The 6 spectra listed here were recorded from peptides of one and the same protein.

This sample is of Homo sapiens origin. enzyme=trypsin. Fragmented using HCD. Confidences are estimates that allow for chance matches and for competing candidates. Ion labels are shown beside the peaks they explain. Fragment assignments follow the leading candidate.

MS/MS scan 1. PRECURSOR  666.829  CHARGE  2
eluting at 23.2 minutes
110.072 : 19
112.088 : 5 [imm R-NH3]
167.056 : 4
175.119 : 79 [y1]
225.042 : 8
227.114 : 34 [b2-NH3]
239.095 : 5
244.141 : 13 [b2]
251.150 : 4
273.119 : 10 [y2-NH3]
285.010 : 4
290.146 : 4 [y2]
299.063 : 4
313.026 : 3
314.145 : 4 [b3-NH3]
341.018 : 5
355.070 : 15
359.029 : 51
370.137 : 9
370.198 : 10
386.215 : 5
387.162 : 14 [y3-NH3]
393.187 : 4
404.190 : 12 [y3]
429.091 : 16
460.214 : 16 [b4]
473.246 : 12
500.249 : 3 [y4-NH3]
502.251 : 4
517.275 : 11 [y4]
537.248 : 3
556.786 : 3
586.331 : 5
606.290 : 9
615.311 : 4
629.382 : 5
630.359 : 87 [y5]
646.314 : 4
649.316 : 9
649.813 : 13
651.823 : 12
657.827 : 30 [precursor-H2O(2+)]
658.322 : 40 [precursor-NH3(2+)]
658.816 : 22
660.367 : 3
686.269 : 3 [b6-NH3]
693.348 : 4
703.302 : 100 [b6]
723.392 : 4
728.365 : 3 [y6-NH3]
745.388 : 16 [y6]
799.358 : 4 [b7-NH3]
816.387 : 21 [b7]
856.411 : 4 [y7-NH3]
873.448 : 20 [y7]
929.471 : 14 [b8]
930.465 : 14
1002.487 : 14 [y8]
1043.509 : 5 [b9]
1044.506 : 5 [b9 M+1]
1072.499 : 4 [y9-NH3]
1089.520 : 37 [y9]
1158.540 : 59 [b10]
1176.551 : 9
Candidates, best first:
- SRSEQDLLNN(deam)R - almost certain, 99%

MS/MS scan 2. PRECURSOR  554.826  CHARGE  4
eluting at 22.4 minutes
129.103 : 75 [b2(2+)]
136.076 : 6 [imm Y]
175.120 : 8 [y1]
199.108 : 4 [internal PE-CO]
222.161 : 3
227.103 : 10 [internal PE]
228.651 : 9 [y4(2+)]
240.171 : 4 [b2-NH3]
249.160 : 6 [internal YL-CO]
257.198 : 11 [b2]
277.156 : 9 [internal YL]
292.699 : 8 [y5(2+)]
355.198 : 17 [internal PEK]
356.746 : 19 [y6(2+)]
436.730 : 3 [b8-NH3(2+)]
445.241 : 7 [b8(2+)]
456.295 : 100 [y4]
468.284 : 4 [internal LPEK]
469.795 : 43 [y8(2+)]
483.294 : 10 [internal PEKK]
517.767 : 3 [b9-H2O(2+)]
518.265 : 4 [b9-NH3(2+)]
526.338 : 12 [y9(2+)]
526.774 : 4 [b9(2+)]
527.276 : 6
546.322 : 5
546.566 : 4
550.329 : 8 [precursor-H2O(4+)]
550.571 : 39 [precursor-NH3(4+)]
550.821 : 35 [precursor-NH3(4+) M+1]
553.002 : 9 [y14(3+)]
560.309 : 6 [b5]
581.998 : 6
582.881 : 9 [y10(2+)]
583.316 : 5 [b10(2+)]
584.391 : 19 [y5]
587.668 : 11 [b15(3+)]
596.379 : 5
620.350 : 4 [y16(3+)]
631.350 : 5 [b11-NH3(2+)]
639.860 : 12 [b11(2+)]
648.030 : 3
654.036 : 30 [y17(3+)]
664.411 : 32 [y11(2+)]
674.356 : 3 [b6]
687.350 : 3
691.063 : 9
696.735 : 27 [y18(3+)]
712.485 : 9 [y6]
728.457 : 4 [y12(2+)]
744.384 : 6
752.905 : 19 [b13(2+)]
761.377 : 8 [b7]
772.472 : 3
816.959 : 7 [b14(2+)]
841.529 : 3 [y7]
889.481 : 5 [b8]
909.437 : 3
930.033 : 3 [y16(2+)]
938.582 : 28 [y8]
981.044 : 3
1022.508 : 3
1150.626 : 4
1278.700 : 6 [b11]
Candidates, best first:
- KKTSDNSKYLLPEKKPLAR - almost certain, 99%

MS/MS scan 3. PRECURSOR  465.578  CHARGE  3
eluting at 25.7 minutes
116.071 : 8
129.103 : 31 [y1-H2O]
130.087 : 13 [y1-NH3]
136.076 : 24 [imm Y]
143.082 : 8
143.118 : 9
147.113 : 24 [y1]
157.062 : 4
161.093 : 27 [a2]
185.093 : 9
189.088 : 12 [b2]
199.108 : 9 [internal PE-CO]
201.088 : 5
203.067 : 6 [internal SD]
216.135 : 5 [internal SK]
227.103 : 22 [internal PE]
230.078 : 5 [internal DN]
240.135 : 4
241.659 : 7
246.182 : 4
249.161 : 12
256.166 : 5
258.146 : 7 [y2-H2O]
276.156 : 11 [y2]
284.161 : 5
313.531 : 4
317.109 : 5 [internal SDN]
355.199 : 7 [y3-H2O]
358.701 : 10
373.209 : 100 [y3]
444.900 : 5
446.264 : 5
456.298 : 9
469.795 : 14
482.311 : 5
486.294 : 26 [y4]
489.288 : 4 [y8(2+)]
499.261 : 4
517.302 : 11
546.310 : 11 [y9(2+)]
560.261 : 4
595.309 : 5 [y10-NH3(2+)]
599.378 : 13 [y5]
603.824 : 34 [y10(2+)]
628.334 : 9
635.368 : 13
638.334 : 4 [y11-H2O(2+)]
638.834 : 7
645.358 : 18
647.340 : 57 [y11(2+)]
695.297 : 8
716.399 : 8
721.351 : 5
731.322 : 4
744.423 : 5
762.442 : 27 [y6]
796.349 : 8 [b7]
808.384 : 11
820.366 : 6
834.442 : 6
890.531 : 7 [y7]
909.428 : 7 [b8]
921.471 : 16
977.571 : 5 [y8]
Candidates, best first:
- TSDNSKYLLPEK - almost certain, 99%

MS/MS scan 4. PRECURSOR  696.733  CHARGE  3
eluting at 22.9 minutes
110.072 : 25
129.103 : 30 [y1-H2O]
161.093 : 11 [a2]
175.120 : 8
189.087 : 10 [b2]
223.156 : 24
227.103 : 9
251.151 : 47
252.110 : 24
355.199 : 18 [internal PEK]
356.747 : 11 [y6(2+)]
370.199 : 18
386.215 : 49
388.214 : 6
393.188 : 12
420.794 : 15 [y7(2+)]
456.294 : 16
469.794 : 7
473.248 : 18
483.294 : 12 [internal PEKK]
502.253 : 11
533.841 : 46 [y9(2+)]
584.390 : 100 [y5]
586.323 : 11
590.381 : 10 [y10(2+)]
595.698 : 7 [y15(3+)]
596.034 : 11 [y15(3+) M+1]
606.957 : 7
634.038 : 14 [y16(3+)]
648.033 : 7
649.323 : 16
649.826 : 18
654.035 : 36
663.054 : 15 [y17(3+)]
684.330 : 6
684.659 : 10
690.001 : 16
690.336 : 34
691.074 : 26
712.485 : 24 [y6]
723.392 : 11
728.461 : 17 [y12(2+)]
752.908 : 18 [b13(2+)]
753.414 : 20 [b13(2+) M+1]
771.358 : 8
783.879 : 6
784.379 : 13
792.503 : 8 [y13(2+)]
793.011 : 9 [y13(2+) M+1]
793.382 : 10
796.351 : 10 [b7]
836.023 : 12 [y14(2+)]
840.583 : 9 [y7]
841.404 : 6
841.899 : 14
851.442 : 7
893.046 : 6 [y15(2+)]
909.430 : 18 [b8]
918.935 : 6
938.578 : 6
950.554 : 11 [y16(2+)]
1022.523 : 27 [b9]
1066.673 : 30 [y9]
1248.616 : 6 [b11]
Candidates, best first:
- TSDNSKYLLPEKKPLARK - almost certain, 99%

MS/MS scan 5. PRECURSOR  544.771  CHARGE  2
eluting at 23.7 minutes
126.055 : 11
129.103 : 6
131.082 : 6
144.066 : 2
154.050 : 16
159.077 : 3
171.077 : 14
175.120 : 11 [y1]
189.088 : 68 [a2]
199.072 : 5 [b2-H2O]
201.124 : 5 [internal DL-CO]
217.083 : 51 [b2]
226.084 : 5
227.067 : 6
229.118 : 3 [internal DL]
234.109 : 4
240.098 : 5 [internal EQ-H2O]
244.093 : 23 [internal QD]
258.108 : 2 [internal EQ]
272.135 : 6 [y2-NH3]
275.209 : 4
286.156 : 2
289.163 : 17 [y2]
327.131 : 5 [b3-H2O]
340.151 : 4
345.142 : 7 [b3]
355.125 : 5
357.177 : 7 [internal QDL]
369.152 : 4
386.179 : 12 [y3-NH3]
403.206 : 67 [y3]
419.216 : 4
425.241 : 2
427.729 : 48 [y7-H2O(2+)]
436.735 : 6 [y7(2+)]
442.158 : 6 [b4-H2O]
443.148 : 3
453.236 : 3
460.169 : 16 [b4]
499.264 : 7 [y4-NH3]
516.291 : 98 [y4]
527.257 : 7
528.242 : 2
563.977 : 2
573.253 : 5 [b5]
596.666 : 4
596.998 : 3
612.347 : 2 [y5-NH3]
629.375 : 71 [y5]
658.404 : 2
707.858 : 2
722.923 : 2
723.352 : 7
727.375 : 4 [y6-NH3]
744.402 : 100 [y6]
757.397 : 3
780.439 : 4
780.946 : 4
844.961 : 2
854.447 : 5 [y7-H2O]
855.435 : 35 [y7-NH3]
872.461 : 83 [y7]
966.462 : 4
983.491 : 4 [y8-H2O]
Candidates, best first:
- SEQDLLNNR - almost certain, 99%

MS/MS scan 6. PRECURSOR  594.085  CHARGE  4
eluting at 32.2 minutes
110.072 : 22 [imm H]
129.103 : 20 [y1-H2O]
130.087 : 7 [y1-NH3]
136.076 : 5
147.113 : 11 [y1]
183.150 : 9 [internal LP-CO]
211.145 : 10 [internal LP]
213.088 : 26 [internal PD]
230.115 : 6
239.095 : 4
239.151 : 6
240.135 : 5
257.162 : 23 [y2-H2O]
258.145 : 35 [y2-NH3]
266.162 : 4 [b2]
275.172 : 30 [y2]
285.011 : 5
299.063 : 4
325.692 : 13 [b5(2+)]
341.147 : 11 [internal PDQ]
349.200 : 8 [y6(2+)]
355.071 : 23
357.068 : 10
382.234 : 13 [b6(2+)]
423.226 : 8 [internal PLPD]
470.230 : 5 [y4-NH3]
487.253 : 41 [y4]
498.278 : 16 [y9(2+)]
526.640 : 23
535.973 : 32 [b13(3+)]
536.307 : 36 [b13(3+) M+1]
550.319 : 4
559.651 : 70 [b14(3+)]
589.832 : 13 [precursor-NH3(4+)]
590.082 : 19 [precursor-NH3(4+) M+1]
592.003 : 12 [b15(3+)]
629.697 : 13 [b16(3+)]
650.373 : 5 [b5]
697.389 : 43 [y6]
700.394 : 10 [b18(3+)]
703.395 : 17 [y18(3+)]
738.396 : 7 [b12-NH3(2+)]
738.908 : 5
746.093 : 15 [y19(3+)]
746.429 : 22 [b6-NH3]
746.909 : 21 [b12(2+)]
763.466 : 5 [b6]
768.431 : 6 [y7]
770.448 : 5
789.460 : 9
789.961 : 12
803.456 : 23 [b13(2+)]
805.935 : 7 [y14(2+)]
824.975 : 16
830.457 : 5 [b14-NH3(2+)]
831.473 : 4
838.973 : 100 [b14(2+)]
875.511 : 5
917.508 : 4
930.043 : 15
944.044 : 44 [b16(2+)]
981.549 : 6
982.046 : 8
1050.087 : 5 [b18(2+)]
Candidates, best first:
- HKIRDLPFTRNNLAPLPDQK - almost certain, 99%

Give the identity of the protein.
Ankyrin repeat domain-containing protein 55 (ANKRD55, Q3KP44).

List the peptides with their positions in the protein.
KKTSDNSKYLLPEKKPLAR (408-426), TSDNSKYLLPEK (410-421), TSDNSKYLLPEKKPLARK (410-427), SRSEQDLLNNR (473-483), SEQDLLNNR (475-483), HKIRDLPFTRNNLAPLPDQK (555-574).

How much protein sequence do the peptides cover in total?
Coverage 8% (51/614 residues).